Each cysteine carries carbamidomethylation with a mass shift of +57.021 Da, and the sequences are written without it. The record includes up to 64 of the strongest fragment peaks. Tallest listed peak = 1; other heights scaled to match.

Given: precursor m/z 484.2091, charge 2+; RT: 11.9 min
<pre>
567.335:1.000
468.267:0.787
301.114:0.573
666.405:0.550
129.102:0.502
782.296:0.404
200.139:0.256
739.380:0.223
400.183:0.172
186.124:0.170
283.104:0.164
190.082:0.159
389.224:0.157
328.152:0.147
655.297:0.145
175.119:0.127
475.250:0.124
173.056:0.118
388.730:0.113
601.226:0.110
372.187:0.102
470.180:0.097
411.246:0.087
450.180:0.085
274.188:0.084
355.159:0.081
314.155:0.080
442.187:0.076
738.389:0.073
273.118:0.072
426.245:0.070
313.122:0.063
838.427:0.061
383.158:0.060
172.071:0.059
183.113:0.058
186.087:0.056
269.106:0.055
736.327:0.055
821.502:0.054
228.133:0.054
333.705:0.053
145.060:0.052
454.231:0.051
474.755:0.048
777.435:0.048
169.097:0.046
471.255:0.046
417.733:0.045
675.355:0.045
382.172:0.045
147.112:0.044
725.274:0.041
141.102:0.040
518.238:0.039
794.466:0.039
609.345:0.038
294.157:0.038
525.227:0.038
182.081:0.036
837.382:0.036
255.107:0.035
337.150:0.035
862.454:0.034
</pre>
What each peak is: y1 (182.081), y2 (313.122), y3 (450.180), y6 (725.274), y7 (782.296), b2 (186.124), b6 (518.238), b7 (655.297), b7²⁺ (328.152), b2-NH3 (169.097)
Putative peptide: GKGGSMHMY
Certainty: likely
Runners-up: none close

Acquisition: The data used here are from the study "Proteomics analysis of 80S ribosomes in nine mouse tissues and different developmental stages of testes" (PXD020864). Organism of origin: Mus musculus. The sample: material: liver; time: adult; extract: 80S ribosome (monosome) proteins. The digesting enzyme was trypsin. Fragmentation: HCD; instrument: Orbitrap Fusion Lumos.